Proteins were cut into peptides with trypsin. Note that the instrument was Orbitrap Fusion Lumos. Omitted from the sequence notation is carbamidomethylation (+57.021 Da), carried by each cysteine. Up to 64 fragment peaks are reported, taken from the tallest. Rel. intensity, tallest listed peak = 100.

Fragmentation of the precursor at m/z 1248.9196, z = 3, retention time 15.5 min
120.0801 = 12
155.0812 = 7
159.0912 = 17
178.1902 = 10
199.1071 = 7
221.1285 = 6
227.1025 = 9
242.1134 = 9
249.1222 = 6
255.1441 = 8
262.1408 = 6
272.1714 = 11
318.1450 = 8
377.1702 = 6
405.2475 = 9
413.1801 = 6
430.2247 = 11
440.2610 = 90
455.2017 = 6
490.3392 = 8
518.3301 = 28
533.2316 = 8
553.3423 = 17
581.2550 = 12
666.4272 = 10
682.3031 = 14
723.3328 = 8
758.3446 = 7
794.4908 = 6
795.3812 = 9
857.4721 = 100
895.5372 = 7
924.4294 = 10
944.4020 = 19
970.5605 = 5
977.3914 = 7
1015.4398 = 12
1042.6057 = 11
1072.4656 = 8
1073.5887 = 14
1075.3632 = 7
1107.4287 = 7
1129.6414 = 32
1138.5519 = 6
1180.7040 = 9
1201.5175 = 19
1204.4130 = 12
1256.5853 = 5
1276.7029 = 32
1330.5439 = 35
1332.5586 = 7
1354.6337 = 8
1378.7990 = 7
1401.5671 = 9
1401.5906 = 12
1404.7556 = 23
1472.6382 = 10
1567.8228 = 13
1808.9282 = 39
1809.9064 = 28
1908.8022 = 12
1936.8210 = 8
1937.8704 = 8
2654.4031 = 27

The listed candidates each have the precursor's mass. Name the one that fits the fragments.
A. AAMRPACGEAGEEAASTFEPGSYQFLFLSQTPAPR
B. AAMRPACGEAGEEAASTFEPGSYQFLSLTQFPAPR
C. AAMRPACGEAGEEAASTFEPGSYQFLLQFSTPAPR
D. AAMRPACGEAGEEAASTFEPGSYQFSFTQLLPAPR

It is D, AAMRPACGEAGEEAASTFEPGSYQFSFTQLLPAPR. b and y ions matched in the spectrum: 17 for A, 17 for B, 17 for C and 22 for D.

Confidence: 99%
Assigned peaks:
- 272.1714: y2
- 440.2610: y4
- 553.3423: y5
- 666.4272: y6
- 794.4908: y7
- 895.5372: y8
- 1042.6057: y9
- 1129.6414: y10
- 1276.7029: y11
- 1404.7556: y12
- 1567.8228: y13
- 1808.9282: y16
- 430.2247: b4
- 758.3446: b7
- 944.4020: b9
- 1015.4398: b10
- 1072.4656: b11
- 1201.5175: b12
- 1330.5439: b13
- 1401.5906: b14
- 1472.6382: b15
- 1936.8210: b19
- 255.1441: y2-NH3
- 155.0812: internal PG
- 199.1071: internal EP-CO
- 221.1285: internal TF-CO
- 227.1025: internal EP
- 242.1134: internal PGS
- 249.1222: internal TF
- 533.2316: internal PGSYQ
- 120.0801: Imm-F